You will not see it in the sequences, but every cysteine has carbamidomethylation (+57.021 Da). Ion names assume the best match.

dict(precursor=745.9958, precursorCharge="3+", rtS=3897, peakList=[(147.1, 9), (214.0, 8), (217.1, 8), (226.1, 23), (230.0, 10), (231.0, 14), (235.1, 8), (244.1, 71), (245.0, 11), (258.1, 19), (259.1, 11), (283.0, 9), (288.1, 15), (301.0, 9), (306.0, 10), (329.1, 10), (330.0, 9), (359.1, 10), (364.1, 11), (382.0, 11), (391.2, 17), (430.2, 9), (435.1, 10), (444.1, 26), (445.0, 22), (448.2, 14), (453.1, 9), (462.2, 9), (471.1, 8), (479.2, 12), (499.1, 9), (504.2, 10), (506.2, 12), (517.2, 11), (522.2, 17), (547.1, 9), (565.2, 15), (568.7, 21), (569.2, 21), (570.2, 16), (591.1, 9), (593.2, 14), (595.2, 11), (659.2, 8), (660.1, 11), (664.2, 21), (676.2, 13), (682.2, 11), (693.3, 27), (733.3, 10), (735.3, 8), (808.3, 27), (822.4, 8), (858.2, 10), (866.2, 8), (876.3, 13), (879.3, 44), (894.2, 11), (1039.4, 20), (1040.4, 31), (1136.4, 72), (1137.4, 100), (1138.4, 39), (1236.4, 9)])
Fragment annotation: 147.1 y1 | 214.0 b3 | 226.1 y2-18 | 244.1 y2 | 283.0 b4-18 or y5(2+) | 301.0 b4 | 391.2 y3 | 430.2 b5-18 | 448.2 b5 | 565.2 y5 | 568.7 y10(2+) | 595.2 b6 | 664.2 b7-18 | 676.2 y6-17 | 682.2 b7 | 693.3 y6 | 735.3 b8-18 | 808.3 y7 | 822.4 b9-18 | 879.3 y8 | 894.2 y16(2+) | 1039.4 y9 | 1136.4 y10
Likeliest peptide: AAASFFSASCVPCADQSSFPK isolated at M+1
Reliability: 0.60
Alternative assignments: other [0.40]
Precursor neutral mass: 2234.966 Da (M+1 peak)

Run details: Digest: trypsin. Fragmentation by HCD. Low-resolution MS/MS; allow 0.5 m/z on fragment masses.